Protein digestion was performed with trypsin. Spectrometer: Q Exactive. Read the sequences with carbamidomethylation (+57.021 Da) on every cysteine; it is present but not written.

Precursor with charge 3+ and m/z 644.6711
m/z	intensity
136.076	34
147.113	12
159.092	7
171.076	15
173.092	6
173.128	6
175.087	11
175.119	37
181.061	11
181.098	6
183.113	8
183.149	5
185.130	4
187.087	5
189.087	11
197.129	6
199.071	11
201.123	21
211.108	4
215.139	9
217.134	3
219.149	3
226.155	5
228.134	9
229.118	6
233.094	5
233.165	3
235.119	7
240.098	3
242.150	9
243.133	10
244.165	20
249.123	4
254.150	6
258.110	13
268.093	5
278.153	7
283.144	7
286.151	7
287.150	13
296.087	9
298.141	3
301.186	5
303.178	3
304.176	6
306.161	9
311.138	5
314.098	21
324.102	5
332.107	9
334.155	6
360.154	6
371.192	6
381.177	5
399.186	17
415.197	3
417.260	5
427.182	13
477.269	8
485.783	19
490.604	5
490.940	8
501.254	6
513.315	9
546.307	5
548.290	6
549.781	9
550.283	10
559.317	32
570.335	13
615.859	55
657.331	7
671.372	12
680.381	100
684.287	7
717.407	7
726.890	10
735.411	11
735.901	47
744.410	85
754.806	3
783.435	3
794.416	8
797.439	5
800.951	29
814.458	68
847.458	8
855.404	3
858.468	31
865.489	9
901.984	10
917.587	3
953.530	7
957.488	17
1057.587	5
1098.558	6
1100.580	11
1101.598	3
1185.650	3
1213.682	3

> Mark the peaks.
{"175.119": "y(1)", "303.178": "y(2)", "513.315": "y(4)", "570.335": "y(5)", "717.407": "y(6)", "814.458": "y(7)", "485.783": "y(8)++", "559.317": "y(9)++", "615.859": "y(10)++", "680.381": "y(11)++", "744.410": "y(12)++", "800.951": "y(13)++", "858.468": "y(14)++", "901.984": "y(15)++", "332.107": "b(3)", "286.151": "y(2)-NH3", "953.530": "y(8)-NH3", "477.269": "y(8)-NH3++", "1213.682": "y(10)-NH3", "671.372": "y(11)-H2O++", "735.411": "y(12)-H2O++", "735.901": "y(12)-NH3++", "199.071": "b(2)-H2O", "314.098": "b(3)-H2O", "427.182": "b(4)-H2O", "684.287": "b(6)-H2O", "189.087": "a(2)", "201.123": "internal-DL-CO", "215.139": "internal-EL-CO", "229.118": "internal-DL", "240.098": "internal-QE-H2O", "242.150": "internal-LQ", "243.133": "internal-EL", "258.110": "internal-QE", "304.176": "internal-FR", "371.192": "internal-LQE", "417.260": "internal-LFR", "546.307": "internal-ELFR"}

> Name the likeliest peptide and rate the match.
ESDLQELFRPFGPIQR (prob. 99%)

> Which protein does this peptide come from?
Eukaryotic translation initiation factor 3 subunit G (DPMN_152219, A0A9D4J7Q0), residues 306 to 321.